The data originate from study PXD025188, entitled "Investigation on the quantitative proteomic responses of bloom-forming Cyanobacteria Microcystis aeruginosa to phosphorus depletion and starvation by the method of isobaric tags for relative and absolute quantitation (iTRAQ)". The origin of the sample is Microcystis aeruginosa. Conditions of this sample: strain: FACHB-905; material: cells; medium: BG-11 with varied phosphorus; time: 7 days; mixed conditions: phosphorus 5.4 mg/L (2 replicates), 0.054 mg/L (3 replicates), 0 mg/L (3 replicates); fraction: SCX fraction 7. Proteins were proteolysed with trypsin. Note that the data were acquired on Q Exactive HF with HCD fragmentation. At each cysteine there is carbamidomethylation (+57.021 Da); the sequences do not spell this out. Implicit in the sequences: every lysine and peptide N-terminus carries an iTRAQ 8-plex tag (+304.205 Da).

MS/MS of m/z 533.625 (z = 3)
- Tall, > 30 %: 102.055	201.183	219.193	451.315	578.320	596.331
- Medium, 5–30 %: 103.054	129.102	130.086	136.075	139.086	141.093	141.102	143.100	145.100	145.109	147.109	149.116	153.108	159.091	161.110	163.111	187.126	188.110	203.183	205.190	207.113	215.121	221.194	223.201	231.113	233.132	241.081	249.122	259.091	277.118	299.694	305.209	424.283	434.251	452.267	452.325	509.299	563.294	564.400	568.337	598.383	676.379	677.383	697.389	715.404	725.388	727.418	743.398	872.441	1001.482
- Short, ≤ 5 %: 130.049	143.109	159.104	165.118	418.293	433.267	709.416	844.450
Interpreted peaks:
imm(E) 102.055
y2++ 299.694
whole tag 305.209
a1+ 424.283
y1+ 451.315
b2+ 509.299
a3+ 568.337
b3-H2O+ 578.320
b3+ 596.331
y2+ 598.383
y3-H2O+ 709.416
a4+ 715.404
b4-H2O+ 725.388
y3+ 727.418
b4+ 743.398
a5+ 844.450
b5+ 872.441
b6+ 1001.482
Best match: FGSFEEFK (firm, 99%)
Mods: only the fixed ones
Elemental formula: C62[13C]14H111N15[15N]2O20
Calculated mass: 1597.8602 Da
Intensity explained: 43%
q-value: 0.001
Protein match: Superoxide dismutase (sodB, B0JVI0)
Observed mass: 1597.853 Da
Order taken from the database: F1-G2